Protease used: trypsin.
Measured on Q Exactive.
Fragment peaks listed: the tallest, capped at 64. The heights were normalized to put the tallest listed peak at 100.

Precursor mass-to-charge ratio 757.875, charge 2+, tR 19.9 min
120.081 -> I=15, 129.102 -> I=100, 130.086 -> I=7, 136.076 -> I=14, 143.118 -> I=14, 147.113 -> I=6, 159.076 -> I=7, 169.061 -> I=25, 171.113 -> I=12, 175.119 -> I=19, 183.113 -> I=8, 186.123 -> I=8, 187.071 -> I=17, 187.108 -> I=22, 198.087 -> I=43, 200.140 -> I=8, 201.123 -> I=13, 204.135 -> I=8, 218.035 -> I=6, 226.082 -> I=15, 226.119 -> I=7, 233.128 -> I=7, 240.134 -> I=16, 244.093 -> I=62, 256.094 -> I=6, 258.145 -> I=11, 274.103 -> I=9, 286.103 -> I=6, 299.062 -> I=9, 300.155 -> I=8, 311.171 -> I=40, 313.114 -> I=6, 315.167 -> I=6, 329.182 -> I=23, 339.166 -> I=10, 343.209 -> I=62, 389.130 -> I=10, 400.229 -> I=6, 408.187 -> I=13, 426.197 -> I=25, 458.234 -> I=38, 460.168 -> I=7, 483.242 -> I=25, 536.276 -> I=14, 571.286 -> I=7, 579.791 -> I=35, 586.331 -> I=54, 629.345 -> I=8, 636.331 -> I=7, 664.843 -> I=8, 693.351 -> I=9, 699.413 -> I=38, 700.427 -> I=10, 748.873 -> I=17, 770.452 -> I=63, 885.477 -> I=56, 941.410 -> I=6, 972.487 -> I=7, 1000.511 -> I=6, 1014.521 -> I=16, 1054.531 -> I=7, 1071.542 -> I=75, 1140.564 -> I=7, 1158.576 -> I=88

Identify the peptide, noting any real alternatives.
EGGLSGEDALKDRPA (confident, 99%)

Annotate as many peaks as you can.
187.108,y2+
343.209,y3+
458.234,y4+
586.331,y5+
699.413,y6+
770.452,y7+
885.477,y8+
1014.521,y9+
1071.542,y10+
536.276,y10++
1158.576,y11+
579.791,y11++
636.331,y12++
664.843,y13++
693.351,y14++
187.071,b2+
244.093,b3+
1140.564,y11-H2O+
169.061,b2-H2O+
226.082,b3-H2O+
339.166,b4-H2O+
426.197,b5-H2O+
159.076,a2+
748.873,precursor-H2O++
143.118,int(GL-CO)
171.113,int(GL)
183.113,int(LS-H2O)
201.123,int(LS)
240.134,int(GLS-H2O)
256.094,int(SGE-H2O)
258.145,int(GLS)
274.103,int(SGE)
300.155,int(DAL)
315.167,int(GGLS)
389.130,int(SGED)
400.229,int(KDR)

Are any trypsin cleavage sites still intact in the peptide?
1, on the C-terminal side of K11.

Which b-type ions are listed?
b2 and b3.

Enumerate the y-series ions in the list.
y2, y3, y4, y5, y6, y7, y8, y9, y10, y11, y12, y13 and y14.